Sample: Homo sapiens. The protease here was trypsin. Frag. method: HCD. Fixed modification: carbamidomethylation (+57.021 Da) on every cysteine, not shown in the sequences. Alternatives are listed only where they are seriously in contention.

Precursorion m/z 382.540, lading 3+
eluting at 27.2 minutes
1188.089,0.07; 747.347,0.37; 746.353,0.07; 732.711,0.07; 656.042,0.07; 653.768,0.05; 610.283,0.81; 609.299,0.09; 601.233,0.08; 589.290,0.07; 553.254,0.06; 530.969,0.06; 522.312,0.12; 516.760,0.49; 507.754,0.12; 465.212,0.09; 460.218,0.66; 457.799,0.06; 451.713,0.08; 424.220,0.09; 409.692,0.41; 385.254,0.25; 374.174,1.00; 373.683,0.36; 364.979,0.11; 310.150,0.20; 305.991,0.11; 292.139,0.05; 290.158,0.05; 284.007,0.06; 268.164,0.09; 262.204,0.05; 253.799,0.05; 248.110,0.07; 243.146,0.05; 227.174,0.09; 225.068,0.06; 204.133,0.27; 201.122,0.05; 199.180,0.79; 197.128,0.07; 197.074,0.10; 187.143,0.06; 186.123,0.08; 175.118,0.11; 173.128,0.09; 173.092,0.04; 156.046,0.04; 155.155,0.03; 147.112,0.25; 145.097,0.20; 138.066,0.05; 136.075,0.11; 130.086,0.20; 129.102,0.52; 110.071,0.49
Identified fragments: 110.071 imm(H) | 129.102 y1-H2O | 130.086 y1-NH3 | 136.075 imm(Y) | 145.097 TA-CO internal | 147.112 y1 | 173.092 TA internal | 186.123 y2-H2O | 199.180 a2 | 204.133 y2 | 227.174 b2 | 292.139 TAH-H2O internal | 310.150 TAH internal | 374.174 y7++ | 409.692 y8++ | 424.220 y4 | 460.218 y9++ | 507.754 y10-H2O++ | 516.760 y10++ | 553.254 y5 | 610.283 y6 | 747.347 y7
Top candidate: LLTAHGQ(deam)GYGK
Certainty: 90%
Runners-up: none close
Modifications: deamidation on Q7; Calculated mass: 1144.5877 Da; Bond coverage: 9 of 10; Taxon: Homo sapiens; Neutral mass: 1144.598 Da; Stretches of unproven order: G8-Y9